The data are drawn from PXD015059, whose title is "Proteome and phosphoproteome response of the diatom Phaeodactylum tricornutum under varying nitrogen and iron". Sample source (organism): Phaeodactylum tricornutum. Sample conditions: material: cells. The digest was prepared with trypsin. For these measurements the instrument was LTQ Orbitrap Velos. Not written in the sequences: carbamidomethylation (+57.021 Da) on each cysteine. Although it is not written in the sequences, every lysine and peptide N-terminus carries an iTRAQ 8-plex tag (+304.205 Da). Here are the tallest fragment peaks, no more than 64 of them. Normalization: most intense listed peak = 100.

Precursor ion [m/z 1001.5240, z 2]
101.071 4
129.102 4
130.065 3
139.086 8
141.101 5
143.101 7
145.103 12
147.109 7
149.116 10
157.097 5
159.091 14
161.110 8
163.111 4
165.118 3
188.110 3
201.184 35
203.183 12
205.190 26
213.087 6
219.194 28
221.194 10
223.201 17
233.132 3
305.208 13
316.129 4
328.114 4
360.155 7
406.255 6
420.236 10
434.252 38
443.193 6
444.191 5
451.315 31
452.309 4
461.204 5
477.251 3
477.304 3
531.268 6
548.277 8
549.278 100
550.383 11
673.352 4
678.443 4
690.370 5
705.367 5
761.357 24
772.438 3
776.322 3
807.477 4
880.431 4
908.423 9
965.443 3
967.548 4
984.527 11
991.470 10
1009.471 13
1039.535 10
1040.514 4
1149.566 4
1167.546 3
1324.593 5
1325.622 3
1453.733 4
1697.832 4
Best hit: EDPDFTWEQVK - confident, 99%
Modifications: only the fixed ones; Formula: C77[13C]14H136N20[15N]2O28; Calculated mass: 2001.0305 Da; Matched intensity: 48%; Bonds covered: 9 of 10; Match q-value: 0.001; Neutral mass: 2001.033 Da; Order not fixed by the main ion series: P3-D4
Fragment annotation: imm Q (101.07); imm W (159.09); int(DP) (213.09); tag ion (305.21); int(WE) (316.13); int(DPD) (328.11); int(PDF) (360.16); a1 (406.26); b1 (434.25); y1 (451.32); b2-18 (531.27); b2 (549.28); y2 (550.38); y3 (678.44); b4 (761.36); int(PDFTWE) (776.32); y4 (807.48); a5 (880.43); b5 (908.42); b6 (1009.47); b8 (1324.59)